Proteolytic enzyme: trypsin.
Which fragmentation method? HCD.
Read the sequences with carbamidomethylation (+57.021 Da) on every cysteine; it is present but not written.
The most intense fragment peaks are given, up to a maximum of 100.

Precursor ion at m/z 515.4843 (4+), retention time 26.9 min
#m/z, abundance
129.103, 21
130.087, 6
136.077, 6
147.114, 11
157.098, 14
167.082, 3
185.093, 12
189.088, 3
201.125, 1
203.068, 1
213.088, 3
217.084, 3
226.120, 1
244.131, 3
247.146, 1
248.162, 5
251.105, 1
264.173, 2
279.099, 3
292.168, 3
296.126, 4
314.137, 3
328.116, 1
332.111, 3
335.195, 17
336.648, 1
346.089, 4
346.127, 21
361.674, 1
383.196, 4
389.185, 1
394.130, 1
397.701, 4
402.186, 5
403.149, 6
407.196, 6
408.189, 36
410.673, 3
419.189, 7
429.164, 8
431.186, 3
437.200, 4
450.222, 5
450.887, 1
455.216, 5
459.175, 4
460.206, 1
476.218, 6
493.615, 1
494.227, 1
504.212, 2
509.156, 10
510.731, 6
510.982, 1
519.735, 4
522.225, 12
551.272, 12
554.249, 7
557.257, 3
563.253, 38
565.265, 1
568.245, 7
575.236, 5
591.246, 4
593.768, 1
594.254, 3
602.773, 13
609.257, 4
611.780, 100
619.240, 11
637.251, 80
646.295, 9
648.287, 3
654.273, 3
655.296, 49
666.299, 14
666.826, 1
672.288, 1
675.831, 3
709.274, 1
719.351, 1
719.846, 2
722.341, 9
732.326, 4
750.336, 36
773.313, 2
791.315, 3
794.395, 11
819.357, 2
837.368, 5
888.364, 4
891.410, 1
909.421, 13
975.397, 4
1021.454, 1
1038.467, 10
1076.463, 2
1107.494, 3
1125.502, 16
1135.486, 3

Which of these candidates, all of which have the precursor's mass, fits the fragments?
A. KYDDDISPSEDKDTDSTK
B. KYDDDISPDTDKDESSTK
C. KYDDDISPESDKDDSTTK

Final answer: A, KYDDDISPSEDKDTDSTK. Matching b and y ions: 26 for A, 23 for B and 21 for C.

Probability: 99%
Matched peaks: 611.78: y11^2; 637.25: b5; 655.30: y12^2; 563.25: y10^2; 408.19: y11^3; 750.34: b6; 129.10: y1-18; 335.20: y3; 1125.50: y10; 157.10: internal SP-28; 666.30: y6; 909.42: y8; 602.77: y11-18^2; 522.23: b4; 551.27: y5; 185.09: internal SP; 619.24: b5-18; 147.11: y1; 794.40: y7; 1038.47: y9; 509.16: internal YDDD; 646.30: y12-18^2; 722.34: a6; 429.16: internal PSED; 419.19: b7^2; 554.25: y10-18^2; 510.73: y9-18^2; 407.20: b3; 130.09: y1-17; 136.08: imm Y; 455.22: y8^2; 837.37: b7; 248.16: y2; 450.22: y4; 346.09: internal DDD; 732.33: b6-18; 519.74: y9^2; 609.26: a5; 296.13: internal PSE-18; 397.70: y7^2; 459.18: internal DDDI; 437.20: y12^3; 314.14: internal PSE; 410.67: b7-17^2; 217.08: internal SE; 292.17: b2; 1107.49: y10-18; 279.10: internal YD; 189.09: internal ST; 244.13: internal DK; 648.29: y6-18; 557.26: internal PSEDK; 332.11: internal SED; 167.08: internal SP-18; 264.17: a2; 504.21: b4-18; 819.36: b7-18; 394.13: internal YDD; 201.13: internal IS; 494.23: a4; 389.19: b3-18; 510.98: parent-18^4; 460.21: internal SEDK; 672.29: internal PSEDKD; 1021.45: b9; 891.41: y8-18; 203.07: internal DS; 251.11: internal YD-28